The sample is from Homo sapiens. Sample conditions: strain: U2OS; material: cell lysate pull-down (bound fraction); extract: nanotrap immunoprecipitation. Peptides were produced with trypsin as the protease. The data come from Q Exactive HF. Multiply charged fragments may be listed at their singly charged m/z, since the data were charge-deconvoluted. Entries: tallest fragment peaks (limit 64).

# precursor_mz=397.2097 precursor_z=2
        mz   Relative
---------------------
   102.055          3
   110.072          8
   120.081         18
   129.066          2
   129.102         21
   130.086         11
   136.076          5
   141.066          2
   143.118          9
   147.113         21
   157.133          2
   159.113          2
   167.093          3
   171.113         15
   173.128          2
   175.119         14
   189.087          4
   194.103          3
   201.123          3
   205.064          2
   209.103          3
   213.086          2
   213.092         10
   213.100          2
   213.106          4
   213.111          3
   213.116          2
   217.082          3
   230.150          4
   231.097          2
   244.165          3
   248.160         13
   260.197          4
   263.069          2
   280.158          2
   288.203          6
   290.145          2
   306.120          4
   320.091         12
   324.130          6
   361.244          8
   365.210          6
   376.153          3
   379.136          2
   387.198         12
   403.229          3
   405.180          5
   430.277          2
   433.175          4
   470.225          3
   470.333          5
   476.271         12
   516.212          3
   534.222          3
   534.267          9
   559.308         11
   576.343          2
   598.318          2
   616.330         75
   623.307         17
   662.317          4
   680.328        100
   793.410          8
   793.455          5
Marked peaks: 147.11 (y1 +K), 248.16 (y2 +T), 361.24 (y3 +L), 476.27 (y4 +D), 623.31 (y5 +M[+15.9949]), 680.33 (y6 +G), 171.11 (b2 +LG), 433.18 (b4 +M[+15.9949]D), 129.10 (y1-H2O), 130.09 (y1-NH3), 230.15 (y2-H2O), 559.31 (y5-CH4SO), 616.33 (y6-CH4SO), 662.32 (y6-H2O), 143.12 (a2), 405.18 (a4), 365.21 (prec-CH4SO 2+), 793.41 (prec), 205.06 (internal GM[+15.9949]), 263.07 (internal M[+15.9949]D), 320.09 (internal GM[+15.9949]D), 376.15 (internal M[+15.9949]DL)
Proposed sequence: LGM[+15.9949]DLTK
Match probability: 99%
Alternative assignments: n/a
Modified residues: oxidation on M3 | Molecular formula: C33H60N8O12S | Calculated mass: 792.4051 Da | Bond coverage: 6 of 6 | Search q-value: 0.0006 | Neutral mass: 792.405 Da | Stretches of unproven order: none